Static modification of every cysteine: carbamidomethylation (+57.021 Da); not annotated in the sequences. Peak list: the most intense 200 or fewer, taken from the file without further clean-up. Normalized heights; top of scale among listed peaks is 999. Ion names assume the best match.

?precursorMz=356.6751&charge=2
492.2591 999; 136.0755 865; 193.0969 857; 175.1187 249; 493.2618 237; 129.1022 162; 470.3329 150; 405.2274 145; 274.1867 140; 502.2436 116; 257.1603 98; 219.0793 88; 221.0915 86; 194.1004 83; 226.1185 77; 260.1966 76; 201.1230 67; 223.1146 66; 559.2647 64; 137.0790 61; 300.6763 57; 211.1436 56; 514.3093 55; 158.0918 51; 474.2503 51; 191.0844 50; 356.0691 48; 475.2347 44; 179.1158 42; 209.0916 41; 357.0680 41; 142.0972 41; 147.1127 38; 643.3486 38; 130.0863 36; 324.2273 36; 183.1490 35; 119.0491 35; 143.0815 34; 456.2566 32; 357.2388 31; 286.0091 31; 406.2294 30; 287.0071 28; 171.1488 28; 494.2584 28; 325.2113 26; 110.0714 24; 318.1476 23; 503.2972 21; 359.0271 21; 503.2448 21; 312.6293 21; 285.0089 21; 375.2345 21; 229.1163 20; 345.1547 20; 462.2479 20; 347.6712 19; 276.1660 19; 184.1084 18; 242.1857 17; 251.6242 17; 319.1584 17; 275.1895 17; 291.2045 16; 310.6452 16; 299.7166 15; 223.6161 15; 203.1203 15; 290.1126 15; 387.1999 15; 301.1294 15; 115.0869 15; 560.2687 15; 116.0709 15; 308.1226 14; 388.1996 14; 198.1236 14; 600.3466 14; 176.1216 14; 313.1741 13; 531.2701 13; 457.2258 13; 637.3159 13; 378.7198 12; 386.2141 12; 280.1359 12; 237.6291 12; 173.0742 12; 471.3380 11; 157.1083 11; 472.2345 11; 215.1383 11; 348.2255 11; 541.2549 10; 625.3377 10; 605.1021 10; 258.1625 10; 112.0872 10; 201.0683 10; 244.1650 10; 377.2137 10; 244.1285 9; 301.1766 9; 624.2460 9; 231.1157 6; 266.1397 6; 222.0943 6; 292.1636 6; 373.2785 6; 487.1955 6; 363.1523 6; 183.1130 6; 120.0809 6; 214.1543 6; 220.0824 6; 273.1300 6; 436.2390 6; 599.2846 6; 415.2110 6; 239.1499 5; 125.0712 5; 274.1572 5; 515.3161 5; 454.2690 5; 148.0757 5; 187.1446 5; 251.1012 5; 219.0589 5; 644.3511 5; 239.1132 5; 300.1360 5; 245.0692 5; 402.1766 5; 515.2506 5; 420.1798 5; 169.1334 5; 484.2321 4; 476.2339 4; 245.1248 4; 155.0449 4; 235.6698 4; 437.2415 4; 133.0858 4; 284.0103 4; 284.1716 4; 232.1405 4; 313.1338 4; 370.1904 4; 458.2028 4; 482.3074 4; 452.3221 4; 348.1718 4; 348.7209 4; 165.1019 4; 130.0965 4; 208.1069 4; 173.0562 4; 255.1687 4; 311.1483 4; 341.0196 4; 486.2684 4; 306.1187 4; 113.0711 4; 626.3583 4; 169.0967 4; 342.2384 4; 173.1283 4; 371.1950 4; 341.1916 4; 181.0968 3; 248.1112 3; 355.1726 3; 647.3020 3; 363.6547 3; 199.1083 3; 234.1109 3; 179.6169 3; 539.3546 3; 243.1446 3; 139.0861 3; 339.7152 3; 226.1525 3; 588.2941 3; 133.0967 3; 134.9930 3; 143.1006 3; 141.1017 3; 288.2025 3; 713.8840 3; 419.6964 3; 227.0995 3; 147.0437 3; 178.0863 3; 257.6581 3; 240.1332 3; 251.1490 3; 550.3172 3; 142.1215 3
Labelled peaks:
  112.09 immonium R-NH3
  136.08 immonium Y
  137.08 immonium Y iso1
  157.11 y1-H2O+
  158.09 y1-NH3+
  175.12 y1+
  176.12 y1+ iso1
  191.08 internal SM-CO
  193.10 a2+
  194.10 a2+ iso1
  201.07 internal SM-H2O
  203.12 internal MV-CO
  219.08 internal SM
  220.08 internal SM iso1
  221.09 b2+
  222.09 b2+ iso1
  231.12 internal MV
  237.63 y4-H2O++
  251.10 internal YS
  257.16 y2-NH3+
  258.16 y2-NH3+ iso1
  274.19 y2+
  275.19 y2+ iso1
  290.11 b3-H2O+
  300.14 internal SMV-H2O
  308.12 b3+
  318.15 internal SMV
  319.16 y5-H2O++
  347.67 parent-H2O++
  348.17 parent-H2O++ iso1
  405.23 y3+
  406.23 y3+ iso1
  474.25 y4-H2O+
  475.23 y4-NH3+
  476.23 y4-NH3+ iso1
  492.26 y4+
  493.26 y4+ iso1
  637.32 y5-H2O+
Putative peptide: GYSMVR
How sure: 80%
Other contenders: something unlisted 20%

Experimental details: The sample was prepared from Homo sapiens. The digest was prepared with trypsin. Fragmentation = HCD.